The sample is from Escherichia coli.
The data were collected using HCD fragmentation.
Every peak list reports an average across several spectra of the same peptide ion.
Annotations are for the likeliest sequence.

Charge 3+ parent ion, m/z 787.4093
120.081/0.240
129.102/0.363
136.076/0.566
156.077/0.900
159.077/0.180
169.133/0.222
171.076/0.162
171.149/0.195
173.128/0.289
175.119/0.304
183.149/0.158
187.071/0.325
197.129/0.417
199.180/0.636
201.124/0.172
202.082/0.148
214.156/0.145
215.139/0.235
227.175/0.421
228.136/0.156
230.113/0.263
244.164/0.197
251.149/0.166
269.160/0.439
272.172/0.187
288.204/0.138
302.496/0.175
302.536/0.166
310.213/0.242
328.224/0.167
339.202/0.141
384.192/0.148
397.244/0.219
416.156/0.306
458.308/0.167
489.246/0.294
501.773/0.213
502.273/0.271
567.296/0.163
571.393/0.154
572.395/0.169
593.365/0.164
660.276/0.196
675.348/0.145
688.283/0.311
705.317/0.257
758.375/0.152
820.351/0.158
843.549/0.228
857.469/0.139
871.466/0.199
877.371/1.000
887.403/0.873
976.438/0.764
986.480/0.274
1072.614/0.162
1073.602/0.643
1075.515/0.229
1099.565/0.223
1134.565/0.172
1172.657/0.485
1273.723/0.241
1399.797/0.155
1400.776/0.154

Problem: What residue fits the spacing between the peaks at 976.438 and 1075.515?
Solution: Difference 99.077, in line with valine (V) (residue mass 99.068).

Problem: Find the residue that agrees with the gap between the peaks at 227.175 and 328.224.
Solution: The gap equals 101.049 and corresponds to threonine (T), which has a residue mass of 101.048.

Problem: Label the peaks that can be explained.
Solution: 156.077 = y1 +H, 269.160 = y2 +L, 489.246 = y4 +GY, 705.317 = y6 +SE, 820.351 = y7 +D, 877.371 = y8 +G, 976.438 = y9 +V, 1075.515 = y10 +V, 227.175 = b2 +LL, 328.224 = b3 +T, 1172.657 = b11, 251.149 = y2-H2O, 310.213 = b3-H2O, 397.244 = b4-H2O, 593.365 = b6-H2O, 199.180 = a2, 136.076 = Imm-Y

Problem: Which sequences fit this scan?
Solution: LLTSPVLYNGNLVVGDSEGYLH (99%)

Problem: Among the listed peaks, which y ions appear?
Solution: y1, y2, y4, y6, y7, y8, y9 and y10.